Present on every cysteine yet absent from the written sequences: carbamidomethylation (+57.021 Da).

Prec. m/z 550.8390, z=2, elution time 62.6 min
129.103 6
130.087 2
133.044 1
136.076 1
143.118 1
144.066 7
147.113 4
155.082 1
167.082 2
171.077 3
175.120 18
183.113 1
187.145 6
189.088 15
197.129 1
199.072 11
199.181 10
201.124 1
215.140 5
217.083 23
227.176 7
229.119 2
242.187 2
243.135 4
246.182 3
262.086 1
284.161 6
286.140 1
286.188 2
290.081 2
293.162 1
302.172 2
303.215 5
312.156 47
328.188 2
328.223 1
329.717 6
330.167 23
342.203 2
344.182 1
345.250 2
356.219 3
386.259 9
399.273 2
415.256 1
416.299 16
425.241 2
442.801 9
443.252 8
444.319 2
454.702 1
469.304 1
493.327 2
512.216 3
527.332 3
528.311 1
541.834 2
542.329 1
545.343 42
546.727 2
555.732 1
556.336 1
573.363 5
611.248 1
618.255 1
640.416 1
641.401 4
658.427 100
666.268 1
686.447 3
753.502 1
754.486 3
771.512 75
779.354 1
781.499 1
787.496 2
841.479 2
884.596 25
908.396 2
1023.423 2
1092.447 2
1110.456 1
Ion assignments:
* 175.120 = y1
* 183.113 = internal-SI-H2O
* 189.088 = a2
* 199.072 = b2-H2O
* 199.181 = internal-II-CO
* 201.124 = internal-SI
* 215.140 = internal-LE-CO
* 217.083 = b2
* 227.176 = internal-II
* 242.187 = internal-LK
* 243.135 = internal-LE
* 302.172 = a3
* 312.156 = b3-H2O
* 329.717 = y5²⁺
* 330.167 = b3
* 386.259 = y6²⁺
* 415.256 = a4
* 425.241 = b4-H2O
* 442.801 = y7²⁺
* 443.252 = b4
* 527.332 = y4-H2O
* 528.311 = y4-NH3
* 541.834 = precursor-H2O²⁺
* 542.329 = precursor-NH3²⁺
* 545.343 = y4
* 556.336 = b5
* 640.416 = y5-H2O
* 641.401 = y5-NH3
* 658.427 = y5
* 753.502 = y6-H2O
* 754.486 = y6-NH3
* 771.512 = y6
* 884.596 = y7
Rank 1: ESIILKLER (prob. 0.85)
Chemical formula: C49H89N13O15; Calculated mass: 1099.6601 Da; Error: +3.0 ppm; Matched intensity: 79%; Measured neutral mass: 1099.663 Da; Stretches of unproven order: E1-S2, K6-E8

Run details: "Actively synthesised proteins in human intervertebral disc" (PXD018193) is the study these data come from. This one is from Homo sapiens. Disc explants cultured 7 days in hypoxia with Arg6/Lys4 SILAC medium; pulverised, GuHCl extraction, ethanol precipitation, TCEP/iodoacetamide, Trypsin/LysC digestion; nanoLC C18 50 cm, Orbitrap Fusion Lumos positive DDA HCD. Sample details: material: annulus fibrosus; clinical group: adolescent idiopathic scoliosis (young, non-degenerated); treatment: ex vivo explant culture with heavy arginine and lysine in hypoxia (1% oxygen); time: 7 days; medium: arginine- and lysine-free alpha-MEM with 10% dialysed FBS, Arg6 and Lys4. enzyme=trypsin. Run on Orbitrap Fusion Lumos, fragmented with HCD.